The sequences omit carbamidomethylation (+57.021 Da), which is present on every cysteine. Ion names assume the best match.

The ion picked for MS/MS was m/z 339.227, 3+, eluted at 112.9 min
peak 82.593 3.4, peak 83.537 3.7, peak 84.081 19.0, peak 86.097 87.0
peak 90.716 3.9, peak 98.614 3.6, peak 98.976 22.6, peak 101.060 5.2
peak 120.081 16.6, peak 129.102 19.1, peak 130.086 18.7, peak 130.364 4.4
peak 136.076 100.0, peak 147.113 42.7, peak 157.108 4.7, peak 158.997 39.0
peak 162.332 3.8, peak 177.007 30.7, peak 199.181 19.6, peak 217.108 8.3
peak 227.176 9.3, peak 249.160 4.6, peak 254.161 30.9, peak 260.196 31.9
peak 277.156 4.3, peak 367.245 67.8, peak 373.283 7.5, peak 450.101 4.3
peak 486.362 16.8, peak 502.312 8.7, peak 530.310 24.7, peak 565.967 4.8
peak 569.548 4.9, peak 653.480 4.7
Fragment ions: [(147.113, "y1"), (260.196, "y2"), (373.283, "y3"), (486.362, "y4"), (254.161, "b2"), (367.245, "b3"), (530.310, "b4"), (129.102, "y1-H2O"), (130.086, "y1-NH3"), (502.312, "a4"), (199.181, "internal LI-CO"), (227.176, "internal LI"), (249.160, "internal LY-CO"), (277.156, "internal LY"), (84.081, "Imm-K-NH3"), (86.097, "Imm-L/I"), (136.076, "Imm-Y")]
ID: RPLYLIIK, firm
Formula: C50H86N12O10
Monoisotopic mass: 1014.6590 Da
Protein match: DNA polymerase III subunit alpha (dnaE, P56157)
Location: 1173-1180
Organism: Helicobacter pylori

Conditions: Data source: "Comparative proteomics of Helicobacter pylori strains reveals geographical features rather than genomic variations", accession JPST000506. Conditions of this sample: organism: Helicobacter pylori. The sample was digested using trypsin.